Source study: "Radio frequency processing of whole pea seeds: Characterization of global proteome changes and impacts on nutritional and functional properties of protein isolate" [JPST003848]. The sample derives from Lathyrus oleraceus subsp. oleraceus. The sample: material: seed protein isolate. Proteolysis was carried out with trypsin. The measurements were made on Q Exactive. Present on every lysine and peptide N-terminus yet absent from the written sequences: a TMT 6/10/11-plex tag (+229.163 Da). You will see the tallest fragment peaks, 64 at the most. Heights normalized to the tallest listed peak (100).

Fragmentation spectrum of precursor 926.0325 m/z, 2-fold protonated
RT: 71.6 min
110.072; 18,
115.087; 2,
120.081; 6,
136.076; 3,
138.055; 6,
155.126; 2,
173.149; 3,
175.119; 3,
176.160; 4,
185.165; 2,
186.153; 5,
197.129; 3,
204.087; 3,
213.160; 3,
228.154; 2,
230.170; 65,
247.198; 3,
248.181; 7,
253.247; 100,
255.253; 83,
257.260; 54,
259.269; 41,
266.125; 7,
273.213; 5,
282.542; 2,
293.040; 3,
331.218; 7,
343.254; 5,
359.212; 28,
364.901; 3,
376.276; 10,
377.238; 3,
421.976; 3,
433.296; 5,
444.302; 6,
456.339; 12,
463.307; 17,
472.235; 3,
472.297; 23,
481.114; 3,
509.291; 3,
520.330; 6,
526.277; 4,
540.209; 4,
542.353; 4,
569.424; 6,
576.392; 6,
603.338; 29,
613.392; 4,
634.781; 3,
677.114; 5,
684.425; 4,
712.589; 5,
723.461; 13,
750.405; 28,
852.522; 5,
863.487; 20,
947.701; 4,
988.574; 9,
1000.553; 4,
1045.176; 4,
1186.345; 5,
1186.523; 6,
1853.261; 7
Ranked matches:
#1 EIMFLHQFLSK	0.99
PTMs: only the fixed ones; Calculated mass: 1850.0530 Da; Error: -1.4 ppm; Share of listed intensity explained: 39%; Bond coverage: 10 of 10; Source protein: Uncharacterized protein (KIW84_032929, A0A9D4XYV0); Measured neutral mass: 1850.050 Da
Identified fragments: 376.276 [y(1) +K], 463.307 [y(2) +S], 576.392 [y(3) +L], 723.461 [y(4) +F], 988.574 [y(6) +HQ], 359.212 [b(1) +E], 472.297 [b(2) +I], 603.338 [b(3) +M], 750.405 [b(4) +F], 863.487 [b(5) +L], 1000.553 [b(6) +H], 331.218 [a(1)], 444.302 [a(2)], 526.277 [internal FLHQ], 110.072 [Imm-H], 120.081 [Imm-F], 230.170 [whole tag]